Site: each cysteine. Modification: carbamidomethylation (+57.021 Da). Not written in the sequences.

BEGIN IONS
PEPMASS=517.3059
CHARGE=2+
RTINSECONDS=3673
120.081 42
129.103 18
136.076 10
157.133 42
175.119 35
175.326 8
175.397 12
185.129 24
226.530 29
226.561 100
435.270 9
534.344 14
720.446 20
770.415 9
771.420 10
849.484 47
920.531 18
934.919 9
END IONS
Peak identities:
175.119	y1
435.270	y3
534.344	y4
720.446	y6
849.484	y7
920.531	y8
185.129	b2
157.133	a2
120.081	Imm-F
Ranking: {"LAESVVFLR": "firm, 99%"}
Formula: C48H80N12O13
Calculated monoisotopic mass: 1032.5968 Da
Error: +0.5 ppm
Intensity explained: 55%
Cleavages seen: 6 of 8
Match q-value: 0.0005
Residues the ladder does not order: S4-V5, F7-L8

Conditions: Biological source: Fomitopsis pinicola. Proteolysis: trypsin. Note that the instrument was Orbitrap Exploris 480.